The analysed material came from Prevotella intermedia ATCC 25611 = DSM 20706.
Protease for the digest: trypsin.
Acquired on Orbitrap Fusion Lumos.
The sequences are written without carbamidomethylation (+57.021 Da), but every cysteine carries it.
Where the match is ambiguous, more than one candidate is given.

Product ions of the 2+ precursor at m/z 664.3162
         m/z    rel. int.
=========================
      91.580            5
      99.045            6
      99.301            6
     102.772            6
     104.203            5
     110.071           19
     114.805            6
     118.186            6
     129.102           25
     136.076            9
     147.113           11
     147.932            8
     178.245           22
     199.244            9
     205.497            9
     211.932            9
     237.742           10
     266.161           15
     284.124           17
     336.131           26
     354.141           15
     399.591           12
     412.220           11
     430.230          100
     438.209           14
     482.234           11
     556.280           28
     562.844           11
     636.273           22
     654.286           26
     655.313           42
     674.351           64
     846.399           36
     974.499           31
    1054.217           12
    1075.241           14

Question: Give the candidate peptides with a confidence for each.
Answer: ESHKGDPFPGEK 0.99

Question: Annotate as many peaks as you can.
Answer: 147.11: y1; 430.23: y4; 674.35: y6; 846.40: y8; 974.50: y9; 556.28: y10 2+; 354.14: b3; 482.23: b4; 654.29: b6; 129.10: y1-H2O; 412.22: y4-H2O; 336.13: b3-H2O; 636.27: b6-H2O; 655.31: precursor-H2O 2+; 266.16: internal-HK; 284.12: internal-PGE; 438.21: internal-HKGD; 110.07: immonium H

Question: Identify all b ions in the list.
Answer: b3, b4 and b6.